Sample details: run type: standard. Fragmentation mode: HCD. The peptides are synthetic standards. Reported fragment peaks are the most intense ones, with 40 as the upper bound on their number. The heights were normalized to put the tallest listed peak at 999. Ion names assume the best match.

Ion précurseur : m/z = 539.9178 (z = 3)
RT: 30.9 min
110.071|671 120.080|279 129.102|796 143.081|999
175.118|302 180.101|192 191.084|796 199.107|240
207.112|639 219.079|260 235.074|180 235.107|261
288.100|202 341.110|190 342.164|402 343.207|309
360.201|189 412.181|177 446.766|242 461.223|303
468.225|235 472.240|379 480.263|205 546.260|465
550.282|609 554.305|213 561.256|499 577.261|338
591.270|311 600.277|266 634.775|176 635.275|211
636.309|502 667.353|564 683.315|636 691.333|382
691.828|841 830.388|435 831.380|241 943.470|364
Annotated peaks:
y13-NH3++: 691.828
a2: 191.084
H immonium: 110.071
y6: 683.315
y10++: 550.282
y12++: 636.309
y5: 546.260
y7: 830.388
y6++: 342.164
y13-H2O++: 691.333
y8++: 472.240
y8: 943.470
y1: 175.118
F immonium: 120.080
b2: 219.079
y3: 360.201
Call: SMQGDGVLFHGEGQR 0.99
Elemental formula: C67H104N22O23S; Bonds covered: 9 of 14; Measured neutral mass: 1616.732 Da; Residues whose order the peaks leave open: S1-M2, G4-D5, G6-V7, G11-E12, G13-Q14